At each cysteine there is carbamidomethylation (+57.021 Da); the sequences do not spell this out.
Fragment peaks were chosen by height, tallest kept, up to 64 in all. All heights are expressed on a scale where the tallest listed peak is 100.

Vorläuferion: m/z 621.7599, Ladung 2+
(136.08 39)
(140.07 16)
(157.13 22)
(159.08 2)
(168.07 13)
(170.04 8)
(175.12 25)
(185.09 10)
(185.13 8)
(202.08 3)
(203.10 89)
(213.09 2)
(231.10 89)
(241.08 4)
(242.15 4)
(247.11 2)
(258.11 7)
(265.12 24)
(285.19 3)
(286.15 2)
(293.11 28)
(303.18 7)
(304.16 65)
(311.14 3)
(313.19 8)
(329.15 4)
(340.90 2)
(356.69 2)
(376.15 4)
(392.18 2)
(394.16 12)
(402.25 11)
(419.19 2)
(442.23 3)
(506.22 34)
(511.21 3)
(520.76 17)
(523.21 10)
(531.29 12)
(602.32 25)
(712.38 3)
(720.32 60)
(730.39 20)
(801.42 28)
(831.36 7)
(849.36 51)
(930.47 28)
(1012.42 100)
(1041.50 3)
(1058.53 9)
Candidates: {"TEYEVDSDER": "99%"}
Mods: none
Formula: C50H75N13O24
Monoisotopic mass: 1241.5048 Da
Precursor mass error: +0.4 ppm
Intensity explained: 69%
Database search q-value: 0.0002
Observed mass: 1241.505 Da
Stretches of unproven order: T1-E2, V5-D6
Peak labels:
136.08 imm(Y)
175.12 y1
203.10 a2
213.09 b2-H2O
231.10 b2
265.12 internal EY-CO
286.15 y2-H2O
293.11 internal EY
304.16 y2
376.15 b3-H2O
392.18 internal YEV
394.16 b3
419.19 y3
506.22 y4
523.21 b4
720.32 y6
831.36 y7-H2O
849.36 y7
1012.42 y8
Probable second peptide in the scan: ALQEAQAEVQR (2+, m/z 621.83): b2 185.13, y2 303.18, b3 313.19, y3 402.25, b4 442.23, y4 531.29, y5 602.32, y6 730.39, y7 801.42, y8 930.47, y9 1058.53

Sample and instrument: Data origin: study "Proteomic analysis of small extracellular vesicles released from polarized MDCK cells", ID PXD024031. The sample was obtained from Canis lupus familiaris. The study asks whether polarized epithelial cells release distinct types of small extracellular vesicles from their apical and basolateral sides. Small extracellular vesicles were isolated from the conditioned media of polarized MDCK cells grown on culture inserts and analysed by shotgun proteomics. Experimental condition: strain: MDCK; material: small extracellular vesicles (100,000 g pellet) from conditioned medium; medium: culture medium without fetal bovine serum. Digestion was done with trypsin. Instrument = Q Exactive.